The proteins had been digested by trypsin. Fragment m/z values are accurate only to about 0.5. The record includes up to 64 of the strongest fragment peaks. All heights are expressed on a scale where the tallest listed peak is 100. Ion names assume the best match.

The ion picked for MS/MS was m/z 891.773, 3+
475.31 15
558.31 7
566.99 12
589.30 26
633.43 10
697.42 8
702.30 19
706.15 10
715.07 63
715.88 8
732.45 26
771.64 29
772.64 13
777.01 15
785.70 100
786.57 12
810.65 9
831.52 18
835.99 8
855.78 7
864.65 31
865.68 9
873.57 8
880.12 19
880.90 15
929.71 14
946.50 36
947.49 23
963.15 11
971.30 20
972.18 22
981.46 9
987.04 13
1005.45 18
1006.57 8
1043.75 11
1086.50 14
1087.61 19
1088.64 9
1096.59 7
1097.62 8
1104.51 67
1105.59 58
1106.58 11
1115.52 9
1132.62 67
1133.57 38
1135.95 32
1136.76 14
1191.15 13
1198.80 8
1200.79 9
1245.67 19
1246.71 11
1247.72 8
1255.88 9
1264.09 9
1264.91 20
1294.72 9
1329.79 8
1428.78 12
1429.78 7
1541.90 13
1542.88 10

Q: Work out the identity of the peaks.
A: 475.31 y4, 589.30 y5 +N, 702.30 y6 +L, 831.52 y7 +E, 946.50 y8 +D, 1132.62 y9 +W, 566.99 y9++, 1245.67 y10 +I, 785.70 y13++ +PQV, 633.43 b5, 732.45 b6 +V, 1005.45 b9 +GTD, 1104.51 b10 +V, 1329.79 b12 +PQ, 1428.78 b13 +V, 715.07 b13++, 1541.90 b14 +I, 771.64 b14++, 864.65 b15++ +W, 1135.95 b20++, 1115.52 y9-NH3, 1086.50 b10-H2O, 1087.61 b10-NH3, 1264.09 b22++ or y22++, 947.49 y8 M+1, 1006.57 b9 M+1, 1088.64 b10-NH3 M+1, 1105.59 b10 M+1, 1133.57 y9 M+1, 1246.71 y10 M+1, 1429.78 b13 M+1, 1542.88 b14 M+1

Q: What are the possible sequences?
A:
  FLEDQVGTDVPQVIWDELNAQEK | 0.99

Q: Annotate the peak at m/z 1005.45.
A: The identity of the m/z 1005.45 peak is b9: the first 9 residues (FLEDQVGTD), charge 1+.

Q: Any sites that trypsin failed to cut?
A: No.

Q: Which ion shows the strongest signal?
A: m/z 785.70 is assigned as y13++, that is, the last 13 residues (PQVIWDELNAQEK), charge 2+.